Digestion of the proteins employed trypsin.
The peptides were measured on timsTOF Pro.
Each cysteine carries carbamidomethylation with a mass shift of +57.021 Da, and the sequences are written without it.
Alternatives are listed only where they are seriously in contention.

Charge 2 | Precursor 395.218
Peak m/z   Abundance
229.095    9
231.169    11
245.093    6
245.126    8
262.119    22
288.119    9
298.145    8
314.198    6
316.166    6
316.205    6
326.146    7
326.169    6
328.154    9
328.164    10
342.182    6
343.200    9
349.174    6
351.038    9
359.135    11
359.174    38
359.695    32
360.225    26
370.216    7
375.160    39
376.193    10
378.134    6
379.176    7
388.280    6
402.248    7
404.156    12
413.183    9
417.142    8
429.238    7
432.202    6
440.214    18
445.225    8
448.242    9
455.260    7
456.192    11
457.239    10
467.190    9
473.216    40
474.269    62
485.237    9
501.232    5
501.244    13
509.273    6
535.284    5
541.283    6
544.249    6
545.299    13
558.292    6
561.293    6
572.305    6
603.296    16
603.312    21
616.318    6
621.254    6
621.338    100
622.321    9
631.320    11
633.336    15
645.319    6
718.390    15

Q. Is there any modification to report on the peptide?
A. No reportable modification.

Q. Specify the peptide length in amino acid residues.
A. A total of 7 residues.

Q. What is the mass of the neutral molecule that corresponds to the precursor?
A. 788.421 Da, where the mass equals 2 times (m/z − 1.00728).

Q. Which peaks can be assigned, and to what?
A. y3 360.23, y4 474.27, y5 621.34, y6 718.39, y6^2 359.70, b3 316.17, b5 544.25, y3-NH3 343.20, y4-NH3 457.24, b4-NH3 413.18, int(NNV) 328.16, int(PFN) 359.17, int(PFNN) 473.22

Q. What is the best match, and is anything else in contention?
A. APFNNVK
Assignment confidence: 0.99

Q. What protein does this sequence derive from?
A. ABC transporter, periplasmic substrate-binding protein (BruAb2_0952, Q576V0), residues 272 to 278.